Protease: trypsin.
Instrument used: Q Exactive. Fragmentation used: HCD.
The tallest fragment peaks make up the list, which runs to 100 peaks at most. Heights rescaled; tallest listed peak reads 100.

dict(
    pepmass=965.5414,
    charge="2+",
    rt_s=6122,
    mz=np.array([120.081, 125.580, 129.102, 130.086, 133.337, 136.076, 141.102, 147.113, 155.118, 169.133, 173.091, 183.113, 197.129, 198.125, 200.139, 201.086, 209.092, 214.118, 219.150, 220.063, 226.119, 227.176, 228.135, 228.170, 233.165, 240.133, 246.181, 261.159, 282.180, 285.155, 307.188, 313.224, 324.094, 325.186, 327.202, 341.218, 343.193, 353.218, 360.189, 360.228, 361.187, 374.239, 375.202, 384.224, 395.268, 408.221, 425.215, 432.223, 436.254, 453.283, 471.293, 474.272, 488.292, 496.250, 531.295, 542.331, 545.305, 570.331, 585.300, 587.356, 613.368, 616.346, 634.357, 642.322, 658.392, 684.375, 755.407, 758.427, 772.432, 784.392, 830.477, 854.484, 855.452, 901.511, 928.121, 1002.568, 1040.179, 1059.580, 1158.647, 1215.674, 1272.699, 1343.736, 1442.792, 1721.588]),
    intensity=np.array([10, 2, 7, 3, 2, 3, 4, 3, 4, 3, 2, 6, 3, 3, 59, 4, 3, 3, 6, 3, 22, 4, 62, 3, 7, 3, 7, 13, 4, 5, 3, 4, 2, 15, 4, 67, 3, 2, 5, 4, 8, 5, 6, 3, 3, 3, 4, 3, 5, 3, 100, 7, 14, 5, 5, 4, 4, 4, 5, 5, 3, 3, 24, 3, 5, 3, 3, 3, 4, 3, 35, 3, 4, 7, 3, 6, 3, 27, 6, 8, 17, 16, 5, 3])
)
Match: NIIFVAGGVGTAPVYPQVK
Posterior probability: 99%
Formula: C91H144N22O24
Calculated monoisotopic mass: 1929.0724 Da
Mass error: -2.1 ppm
Precursor neutral mass: 1929.068 Da
Fragment assignments:
m/z 120.08: Imm-F
m/z 129.10: y1-H2O
m/z 130.09: y1-NH3
m/z 136.08: Imm-Y
m/z 147.11: y1
m/z 169.13: internal-PV-CO
m/z 173.09: internal-TA
m/z 197.13: internal-PV
m/z 198.13: internal-PQ-CO
m/z 200.14: a2
m/z 214.12: internal-GGV
m/z 226.12: internal-PQ
m/z 227.18: internal-II
m/z 228.14: b2
m/z 228.17: y2-H2O
m/z 233.17: internal-IF-CO
m/z 246.18: y2
m/z 261.16: internal-IF
m/z 285.16: internal-VAGG
m/z 313.22: a3
m/z 325.19: internal-PQV
m/z 341.22: b3
m/z 360.19: internal-PVY
m/z 360.23: internal-IFV
m/z 374.24: y3
m/z 375.20: internal-FVAG
m/z 453.28: y4-H2O
m/z 471.29: y4
m/z 488.29: b4
m/z 570.33: b5-NH3
m/z 585.30: internal-PVYPQ
m/z 587.36: b5
m/z 634.36: y5
m/z 658.39: b6
m/z 684.38: internal-PVYPQV
m/z 755.41: b8-NH3
m/z 772.43: b8
m/z 830.48: y7
m/z 854.48: b9-NH3
m/z 901.51: y8
m/z 1002.57: y9
m/z 1059.58: y10
m/z 1158.65: y11
m/z 1215.67: y12
m/z 1272.70: y13
m/z 1343.74: y14
m/z 1442.79: y15